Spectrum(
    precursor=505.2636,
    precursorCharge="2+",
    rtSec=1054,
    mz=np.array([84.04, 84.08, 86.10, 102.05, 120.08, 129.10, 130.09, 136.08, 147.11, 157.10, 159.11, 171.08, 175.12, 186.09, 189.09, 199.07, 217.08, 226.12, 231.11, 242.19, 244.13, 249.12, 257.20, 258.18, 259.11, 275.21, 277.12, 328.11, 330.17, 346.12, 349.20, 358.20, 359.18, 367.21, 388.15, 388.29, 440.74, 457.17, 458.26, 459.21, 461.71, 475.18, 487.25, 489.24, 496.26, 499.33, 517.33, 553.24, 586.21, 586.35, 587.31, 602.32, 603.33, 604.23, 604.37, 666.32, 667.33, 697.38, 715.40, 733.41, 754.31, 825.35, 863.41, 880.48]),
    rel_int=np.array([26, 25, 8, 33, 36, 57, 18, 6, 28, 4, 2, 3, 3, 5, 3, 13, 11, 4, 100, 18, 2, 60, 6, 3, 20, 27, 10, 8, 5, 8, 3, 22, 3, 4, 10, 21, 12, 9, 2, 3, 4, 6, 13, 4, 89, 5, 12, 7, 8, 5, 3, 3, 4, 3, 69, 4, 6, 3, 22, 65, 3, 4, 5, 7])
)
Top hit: EFESELKK
Reliability: 0.99
Modified residues: none | Molecular formula: C45H72N10O16 | Precursor error: -0.1 ppm | Measured neutral mass: 1008.513 Da | Order taken from the database: none
Peak identities:
mz,ion
84.04,imm(E-H2O)
84.08,imm(K-NH3)
86.10,imm(L/I)
102.05,a1
120.08,imm(F)
129.10,y1-H2O
130.09,y1-NH3
147.11,y1
189.09,int. ES-CO
199.07,int. ES-H2O
217.08,int. ES
242.19,int. LK
249.12,a2
257.20,y2-H2O
258.18,y2-NH3
259.11,b2-H2O
275.21,y2
277.12,b2
328.11,int. ESE-H2O
330.17,int. SEL
346.12,int. ESE
358.20,y6-H2O++
367.21,y6++
388.15,b3-H2O
388.29,y3
440.74,y7++
458.26,int. SELK
459.21,int. ESEL
475.18,b4-H2O
496.26,precursor-H2O++
499.33,y4-H2O
517.33,y4
586.35,y5-H2O
604.37,y5
715.40,y6-H2O
733.41,y6
863.41,b7
880.48,y7

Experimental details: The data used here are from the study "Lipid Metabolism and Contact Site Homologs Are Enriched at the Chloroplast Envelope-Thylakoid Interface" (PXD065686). The specimen is from Lathyrus oleraceus. Recorded for this sample: material: chloroplast membrane fraction; extract: sucrose gradient membrane fraction, in-gel tryptic digest. Enzyme: trypsin. Run on Orbitrap Eclipse.